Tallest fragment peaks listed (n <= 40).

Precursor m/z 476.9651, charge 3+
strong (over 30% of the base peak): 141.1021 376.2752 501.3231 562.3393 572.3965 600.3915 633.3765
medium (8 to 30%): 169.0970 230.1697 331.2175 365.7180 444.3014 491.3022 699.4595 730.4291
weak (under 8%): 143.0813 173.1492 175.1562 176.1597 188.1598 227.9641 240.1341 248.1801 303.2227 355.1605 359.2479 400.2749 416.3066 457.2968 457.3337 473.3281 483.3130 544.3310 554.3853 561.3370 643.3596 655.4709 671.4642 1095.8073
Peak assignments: 376.2752 is y1 +K[TMT6plex] | 491.3022 is y2 +D | 562.3393 is y3 +A | 633.3765 is y4 +A | 730.4291 is y5 +P | 365.7180 is y5 2+ | 331.2175 is b1 +[TMT6plex]-T | 444.3014 is b2 +L | 501.3231 is b3 +G | 600.3915 is b4 +V | 699.4595 is b5 +V | 359.2479 is y1-NH3 | 544.3310 is y3-H2O | 483.3130 is b3-H2O | 303.2227 is a1 | 416.3066 is a2 | 473.3281 is a3 | 572.3965 is a4 | 671.4642 is a5 | 141.1021 is internal PA-CO | 143.0813 is internal AA | 169.0970 is internal PA | 240.1341 is internal PAA | 355.1605 is internal PAAD | 230.1697 is tag ion
Suggested sequence: [TMT6plex]-TLGVVPAADK[TMT6plex]
Confidence: 99%
Modified residues: a TMT 6/10/11-plex tag on the N-terminus and a TMT 6/10/11-plex tag on K10
Formula: C59[13C]8H115N13[15N]2O18
Monoisotopic mass: 1427.8754 Da
Mass error: -1.3 ppm
Matched intensity: 97%
Bond coverage: 9 of 9
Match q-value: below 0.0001

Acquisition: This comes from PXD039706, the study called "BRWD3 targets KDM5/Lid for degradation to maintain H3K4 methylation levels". The sample was obtained from Drosophila melanogaster. Conditions of this sample: material: embryos; time: 18-24 h after egg laying; extract: anti-HA immunoprecipitation; mixed conditions: BRWD3-HA IP and Oregon-R control IP, 3 replicates each. The digest was prepared with trypsin. The mass spectrometer used was Orbitrap Fusion, with HCD as the fragmentation method.